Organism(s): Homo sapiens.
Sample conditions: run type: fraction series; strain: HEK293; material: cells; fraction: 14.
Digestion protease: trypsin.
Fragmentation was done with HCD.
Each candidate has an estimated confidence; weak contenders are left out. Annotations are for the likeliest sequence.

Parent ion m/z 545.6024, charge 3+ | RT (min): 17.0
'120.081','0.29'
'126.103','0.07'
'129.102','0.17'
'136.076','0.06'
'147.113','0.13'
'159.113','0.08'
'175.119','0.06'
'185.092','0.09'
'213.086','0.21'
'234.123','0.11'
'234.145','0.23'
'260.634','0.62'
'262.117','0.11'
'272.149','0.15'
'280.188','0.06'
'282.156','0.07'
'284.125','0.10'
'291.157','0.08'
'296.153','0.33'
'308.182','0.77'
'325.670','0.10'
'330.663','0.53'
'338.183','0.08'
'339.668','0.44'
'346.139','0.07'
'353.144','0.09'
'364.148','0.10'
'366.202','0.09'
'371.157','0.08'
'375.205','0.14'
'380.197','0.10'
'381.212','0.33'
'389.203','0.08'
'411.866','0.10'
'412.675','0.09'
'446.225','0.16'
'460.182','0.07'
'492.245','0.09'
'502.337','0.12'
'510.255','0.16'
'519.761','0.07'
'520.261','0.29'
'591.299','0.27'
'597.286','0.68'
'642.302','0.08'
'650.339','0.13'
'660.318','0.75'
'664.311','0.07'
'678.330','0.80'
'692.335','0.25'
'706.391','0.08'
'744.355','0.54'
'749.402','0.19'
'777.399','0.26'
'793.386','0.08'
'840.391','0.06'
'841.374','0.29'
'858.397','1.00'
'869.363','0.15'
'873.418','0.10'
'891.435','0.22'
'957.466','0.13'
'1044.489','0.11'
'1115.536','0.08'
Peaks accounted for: y7 = 858.397 | b6 = 678.330 | b6-H2O = 660.318 | y5 = 597.286 | b4²⁺ = 260.634 | y6 = 744.355 | b6-H2O²⁺ = 330.663 | b6²⁺ = 339.668 | y3 = 381.212 | b5²⁺ = 296.153 | y7-NH3 = 841.374 | immonium F = 120.081 | b4 = 520.261 | b5 = 591.299 | b7 = 777.399 | y2 = 234.145 | b8 = 891.435 | internal PD = 213.086 | y1-H2O = 129.102 | y4 = 510.255 | b8²⁺ = 446.225 | y8 = 957.466 | y1 = 147.113 | internal NF-CO = 234.123 | internal NF = 262.117 | y9 = 1044.489 | internal PDA = 284.125 | b8-H2O = 873.418 | b7-H2O²⁺ = 380.197 | internal PD-CO = 185.092 | y4-H2O = 492.245 | y10 = 1115.536 | b7²⁺ = 389.203 | internal PDAS = 371.157 | y12²⁺ = 664.311 | b9²⁺ = 519.761 | y7-H2O = 840.391
Likeliest peptide: [Acetyl]-KHPDASVNFSEFSK
Estimated confidence: 90%
Alternative assignments: -
Modified residues: acetylation on the N-terminus; Chemical formula: C73H107N19O24; Calculated mass: 1633.7736 Da; Explained intensity: 75%; Backbone bonds with an ion: 11 of 13; Source protein: High mobility group protein B1 (HMGB1, P09429); Residues: 30-43; Species: Homo sapiens; Measured neutral mass: 1633.785 Da